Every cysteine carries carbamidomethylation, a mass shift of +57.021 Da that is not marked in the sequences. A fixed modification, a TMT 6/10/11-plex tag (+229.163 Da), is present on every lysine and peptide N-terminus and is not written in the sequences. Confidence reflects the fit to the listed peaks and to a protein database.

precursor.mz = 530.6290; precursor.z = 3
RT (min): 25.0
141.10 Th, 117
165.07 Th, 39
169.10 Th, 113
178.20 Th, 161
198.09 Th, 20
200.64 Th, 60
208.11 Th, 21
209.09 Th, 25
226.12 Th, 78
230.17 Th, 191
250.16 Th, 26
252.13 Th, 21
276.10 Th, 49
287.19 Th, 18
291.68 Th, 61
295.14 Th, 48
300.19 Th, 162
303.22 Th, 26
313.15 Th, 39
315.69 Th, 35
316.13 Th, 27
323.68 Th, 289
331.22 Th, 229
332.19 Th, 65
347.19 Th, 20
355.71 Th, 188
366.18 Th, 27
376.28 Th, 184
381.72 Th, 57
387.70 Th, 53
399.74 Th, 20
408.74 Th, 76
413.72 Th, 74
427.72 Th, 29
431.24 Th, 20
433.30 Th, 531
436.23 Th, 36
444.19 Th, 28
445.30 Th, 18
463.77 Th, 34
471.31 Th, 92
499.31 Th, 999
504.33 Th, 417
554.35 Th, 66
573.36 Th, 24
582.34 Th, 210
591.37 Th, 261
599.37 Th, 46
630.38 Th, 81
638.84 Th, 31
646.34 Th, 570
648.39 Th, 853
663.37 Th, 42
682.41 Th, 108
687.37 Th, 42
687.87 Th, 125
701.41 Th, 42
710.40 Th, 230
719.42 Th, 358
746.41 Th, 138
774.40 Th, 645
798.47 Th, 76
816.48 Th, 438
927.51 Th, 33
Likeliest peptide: TPAM[+15.9949]QPAGSAGK
Est. probability: 99%
Modified residues: oxidation on M4
Intensity explained: 78%
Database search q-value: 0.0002
Protein: Cordon-bleu protein-like 1 (Cobll1, Q3UMF0)
Organism: Mus musculus
Order not shown by the fragments: P2-A3
Assignments:
376.28	y1 +K
433.30	y2 +G
504.33	y3 +A
591.37	y4 +S
648.39	y5 +G
719.42	y6 +A
816.48	y7 +P
408.74	y7++
331.22	b1 +T
499.31	b3 +PA
646.34	b4 +M[+15.9949]
774.40	b5 +Q
573.36	y4-H2O
630.38	y5-H2O
315.69	y5-H2O++
701.41	y6-H2O
798.47	y7-H2O
399.74	y7-H2O++
927.51	y8-NH3
463.77	y8-H2O++
582.34	b4-CH4SO
710.40	b5-CH4SO
303.22	a1
471.31	a3
746.41	a5
141.10	int(PA-CO)
169.10	int(PA)
226.12	int(QP)
276.10	int(M[+15.9949]Q)
313.15	int(PAGS)
316.13	int(PAM[+15.9949])
444.19	int(PAM[+15.9949]Q)
230.17	intact tag

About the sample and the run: Sample: Mus musculus. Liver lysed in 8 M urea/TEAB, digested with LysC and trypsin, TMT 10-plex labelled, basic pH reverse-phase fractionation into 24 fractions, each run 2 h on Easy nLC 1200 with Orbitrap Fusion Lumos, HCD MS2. Experimental condition: run type: fraction series; material: liver; genotype: Hlcs floxed; time: 24 h fasted; tmt mix: eGFP-injected control and iCre-injected Hlcs liver knockout; fraction: 13. Protease for the digest: trypsin. MS/MS on Orbitrap Fusion Lumos, fragmentation by HCD.